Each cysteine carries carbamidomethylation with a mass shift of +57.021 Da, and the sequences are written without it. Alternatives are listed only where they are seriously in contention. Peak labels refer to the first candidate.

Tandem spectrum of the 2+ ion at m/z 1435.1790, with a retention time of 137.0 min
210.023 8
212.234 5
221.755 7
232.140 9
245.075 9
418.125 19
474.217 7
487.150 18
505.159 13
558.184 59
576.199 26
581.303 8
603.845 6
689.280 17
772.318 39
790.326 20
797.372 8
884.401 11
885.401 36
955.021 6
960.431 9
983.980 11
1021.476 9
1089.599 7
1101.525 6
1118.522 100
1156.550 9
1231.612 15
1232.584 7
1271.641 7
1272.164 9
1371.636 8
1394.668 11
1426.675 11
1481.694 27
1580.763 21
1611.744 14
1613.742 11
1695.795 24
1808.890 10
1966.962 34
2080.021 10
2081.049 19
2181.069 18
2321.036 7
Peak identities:
ion	m/z
y10	1118.522
b5-H2O	558.184
b7-H2O	772.318
b8-H2O	885.401
y18	1966.962
y13	1481.694
b5	576.199
y15	1695.795
y14	1580.763
b7	790.326
b3	418.125
b4-H2O	487.150
y20	2181.069
b6	689.280
y11	1231.612
b4	505.159
y12	1394.668
y8	884.401
y18++	983.980
precursor-NH3++	1426.675
y16	1808.890
y19	2080.021
y9	1021.476
y2	232.140
b11-H2O	1156.550
b9	960.431
int. DE	245.075
y5	581.303
y7	797.372
Possible identities:
  [Acetyl]-MDESALTLGTIDVSYLPHSSEYSVGR (prob. 99%)
Modified residues: acetylation on the N-terminus | Chemical formula: C124H193N31O45S | Theoretical neutral mass: 2868.3488 Da | Bonds covered: 19 of 25 | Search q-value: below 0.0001 | Source protein: Glycerol-3-phosphate acyltransferase 1, mitochondrial (GPAM, Q9HCL2) | Position in protein: 1-26

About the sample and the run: Species listed for the study: Homo sapiens and Mus musculus. Digestion was done with trypsin. The instrument used was Q Exactive.